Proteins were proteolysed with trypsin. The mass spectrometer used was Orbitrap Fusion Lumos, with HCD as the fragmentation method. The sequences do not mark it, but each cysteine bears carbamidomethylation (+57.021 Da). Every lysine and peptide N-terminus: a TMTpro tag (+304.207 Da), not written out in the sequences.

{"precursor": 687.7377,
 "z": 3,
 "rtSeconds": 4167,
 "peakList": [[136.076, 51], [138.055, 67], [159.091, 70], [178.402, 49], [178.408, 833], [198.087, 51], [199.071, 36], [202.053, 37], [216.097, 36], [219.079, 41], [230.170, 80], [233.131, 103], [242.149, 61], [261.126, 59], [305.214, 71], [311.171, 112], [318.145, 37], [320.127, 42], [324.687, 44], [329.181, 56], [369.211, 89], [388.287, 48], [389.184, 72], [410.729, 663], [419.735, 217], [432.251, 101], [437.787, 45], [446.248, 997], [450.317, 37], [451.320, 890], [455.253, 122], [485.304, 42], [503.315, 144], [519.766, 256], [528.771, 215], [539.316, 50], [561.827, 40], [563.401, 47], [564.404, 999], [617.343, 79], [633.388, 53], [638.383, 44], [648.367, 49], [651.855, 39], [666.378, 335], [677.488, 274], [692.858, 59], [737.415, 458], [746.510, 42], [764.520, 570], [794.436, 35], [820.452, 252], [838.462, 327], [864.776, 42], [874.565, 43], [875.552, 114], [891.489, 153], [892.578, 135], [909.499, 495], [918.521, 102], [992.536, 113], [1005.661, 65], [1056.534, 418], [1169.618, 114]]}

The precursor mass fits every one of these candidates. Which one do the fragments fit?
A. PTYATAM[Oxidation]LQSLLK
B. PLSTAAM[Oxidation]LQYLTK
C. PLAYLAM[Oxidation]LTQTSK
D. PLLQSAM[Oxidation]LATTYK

Pick A, PTYATAM[Oxidation]LQSLLK.

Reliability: confident
Fragment assignments:
136.076 → imm(Y)
198.087 → int. QS-H2O
216.097 → int. QS
219.079 → int. AM[Oxidation]
233.131 → int. M[Oxidation]L-CO
242.149 → int. LQ
261.126 → int. M[Oxidation]L
305.214 → intact tag
311.171 → int. LQS-H2O
320.127 → int. TAM[Oxidation]
329.181 → int. LQS
389.184 → int. M[Oxidation]LQ
437.787 → y5-H2O^2
451.320 → y1
485.304 → b2-H2O
503.315 → b2
564.404 → y2
638.383 → a3
648.367 → b3-H2O
666.378 → b3
677.488 → y3
737.415 → b4
746.510 → y4-H2O
764.520 → y4
820.452 → b5-H2O
838.462 → b5
874.565 → y5-H2O
875.552 → y5-NH3
891.489 → b6-H2O
892.578 → y5
909.499 → b6
992.536 → b7-CH4SO
1005.661 → y6
1056.534 → b7
1169.618 → b8